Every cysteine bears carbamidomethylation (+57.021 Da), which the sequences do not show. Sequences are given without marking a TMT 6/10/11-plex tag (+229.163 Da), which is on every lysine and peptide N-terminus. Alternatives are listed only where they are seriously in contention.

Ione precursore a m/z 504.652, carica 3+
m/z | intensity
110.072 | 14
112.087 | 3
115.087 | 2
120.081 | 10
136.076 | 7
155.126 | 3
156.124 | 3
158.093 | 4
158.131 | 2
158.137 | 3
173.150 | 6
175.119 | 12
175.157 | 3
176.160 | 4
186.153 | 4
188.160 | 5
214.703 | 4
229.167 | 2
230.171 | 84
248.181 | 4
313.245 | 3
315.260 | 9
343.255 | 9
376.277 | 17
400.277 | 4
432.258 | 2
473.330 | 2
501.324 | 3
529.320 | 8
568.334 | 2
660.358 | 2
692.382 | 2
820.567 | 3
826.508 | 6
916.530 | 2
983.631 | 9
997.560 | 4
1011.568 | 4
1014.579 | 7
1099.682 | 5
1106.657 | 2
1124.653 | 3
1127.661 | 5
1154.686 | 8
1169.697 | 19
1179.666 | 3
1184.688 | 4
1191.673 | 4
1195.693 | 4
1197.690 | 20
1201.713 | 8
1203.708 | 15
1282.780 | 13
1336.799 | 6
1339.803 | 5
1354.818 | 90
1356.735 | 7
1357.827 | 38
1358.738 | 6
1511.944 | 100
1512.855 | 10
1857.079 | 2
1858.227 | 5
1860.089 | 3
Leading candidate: LGEYSKK
Estimated confidence: 0.90
Modified residues: only the fixed ones
Molecular formula: C61[13C]12H121N12[15N]3O18
Calculated mass: 1510.9328 Da
Explained intensity: 41%
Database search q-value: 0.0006
Organism: Homo sapiens
Order not fixed by the main ion series: S5-K6
Explained peaks: y1+ = 376.277; y3+ = 820.567; y4+ = 983.631; y6+ = 1169.697; b1+ = 343.255; b2+ = 400.277; b3+ = 529.320; b4+ = 692.382; a1+ = 315.260; a3+ = 501.324; precursor+ = 1511.944; imm Y = 136.076; cleaved tag = 230.171

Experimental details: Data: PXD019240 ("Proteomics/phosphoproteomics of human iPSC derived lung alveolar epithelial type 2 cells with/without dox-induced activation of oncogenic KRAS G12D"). Organism(s): Homo sapiens. Conditions of this sample: strain: iPSC line with NKX2-1 GFP and SFTPC tdTomato reporters; material: iPSC-derived alveolar epithelial type 2 cells; genotype: doxycycline-inducible KRAS G12D in AAVS1; extract: whole proteome; tmt mix: doxycycline vs vehicle. Proteins were cut into peptides with trypsin. The peptides were measured on Q Exactive HF-X. Processing: isotope clusters collapsed and converted to charge 1; other peaks left as measured.